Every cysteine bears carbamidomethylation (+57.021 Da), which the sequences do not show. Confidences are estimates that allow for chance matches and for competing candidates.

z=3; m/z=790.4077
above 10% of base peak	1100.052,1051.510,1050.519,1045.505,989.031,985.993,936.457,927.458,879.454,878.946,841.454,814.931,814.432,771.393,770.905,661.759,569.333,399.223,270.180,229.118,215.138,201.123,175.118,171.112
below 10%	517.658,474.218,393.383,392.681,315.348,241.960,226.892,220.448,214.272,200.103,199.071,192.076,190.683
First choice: AVVEVDESGTRAAAATGTIFTFR (prob. 90%)
PTMs: none
Monoisotopic mass: 2368.2023 Da
Mass error: -0.4 ppm
Explained intensity: 66%
Species: Homo sapiens
Observed mass: 2368.201 Da
Peak labels: [(175.118, "y1"), (841.454, "y7"), (770.905, "y15^2"), (814.432, "y16^2"), (878.946, "y17^2"), (936.457, "y18^2"), (985.993, "y19^2"), (1050.519, "y20^2"), (1100.052, "y21^2"), (171.112, "b2"), (270.180, "b3"), (399.223, "b4"), (927.458, "y18-H2O^2"), (201.123, "internal VE-CO"), (215.138, "internal TI"), (229.118, "internal VE")]

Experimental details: Taxon: Homo sapiens. Conditions of this sample: material: urine; method: MStern blot, Q Exactive, 75 min gradient, DDA. Proteolytic enzyme: trypsin. Fragmented using HCD.